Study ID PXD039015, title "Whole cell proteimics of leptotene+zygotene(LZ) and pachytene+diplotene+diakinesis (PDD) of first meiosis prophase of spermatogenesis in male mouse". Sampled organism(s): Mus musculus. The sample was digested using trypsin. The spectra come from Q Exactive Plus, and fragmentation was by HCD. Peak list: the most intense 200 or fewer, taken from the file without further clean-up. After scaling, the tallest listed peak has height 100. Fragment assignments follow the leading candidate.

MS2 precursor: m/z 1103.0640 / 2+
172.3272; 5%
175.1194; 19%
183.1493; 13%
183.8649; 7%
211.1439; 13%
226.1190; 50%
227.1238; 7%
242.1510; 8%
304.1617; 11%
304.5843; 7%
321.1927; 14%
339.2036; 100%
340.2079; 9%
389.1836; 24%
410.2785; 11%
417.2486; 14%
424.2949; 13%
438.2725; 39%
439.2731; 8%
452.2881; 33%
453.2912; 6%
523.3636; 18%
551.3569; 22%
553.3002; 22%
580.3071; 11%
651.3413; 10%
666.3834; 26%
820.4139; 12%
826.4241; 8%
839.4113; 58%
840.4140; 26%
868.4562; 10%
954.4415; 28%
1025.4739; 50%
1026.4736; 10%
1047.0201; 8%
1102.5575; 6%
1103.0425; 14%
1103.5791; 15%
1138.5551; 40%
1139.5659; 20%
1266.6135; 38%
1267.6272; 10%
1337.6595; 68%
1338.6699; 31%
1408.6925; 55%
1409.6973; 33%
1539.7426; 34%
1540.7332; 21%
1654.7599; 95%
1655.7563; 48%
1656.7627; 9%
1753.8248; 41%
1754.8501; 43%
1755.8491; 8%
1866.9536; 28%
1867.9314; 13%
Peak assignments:
175.1194,y1+
183.1493,a2+
211.1439,b2+
226.1190,internal PQ
227.1238,internal PQ 13C
242.1510,internal QL
304.1617,y2+
321.1927,b3-H2O+
339.2036,b3+
340.2079,b3+ 13C
417.2486,y3+
424.2949,a4+
438.2725,internal PQLV
439.2731,internal PQLV 13C
452.2881,b4+
453.2912,b4+ 13C
523.3636,a5+
551.3569,b5+
553.3002,internal PQLVD
580.3071,y4+
651.3413,y5+
666.3834,b6+
839.4113,y7+
840.4140,y7+ 13C
868.4562,b8+
954.4415,y8+
1025.4739,y9+
1026.4736,y9+ 13C
1138.5551,y10+
1139.5659,y10+ 13C
1266.6135,y11+
1267.6272,y11+ 13C
1337.6595,y12+
1338.6699,y12+ 13C
1408.6925,y13+
1409.6973,y13+ 13C
1539.7426,y14+
1540.7332,y14+ 13C
1654.7599,y15+
1655.7563,y15+ 13C
1656.7627,y15+ 13C2
1753.8248,y16+
First choice: LPQLVDMAAQIADGMAYIER
Reliability: 99%
Close rivals: none in contention
PTMs: none
Formula: C96H157N25O30S2
Theoretical neutral mass: 2204.0970 Da
Error: +7.5 ppm
Matched intensity: 85%
Backbone bonds with an ion: 17 of 19
Protein match: Tyrosine-protein kinase Yes (Yes1, Q04736)
Residues: 368-387
Order not shown by the fragments: L1-P2, G14-M15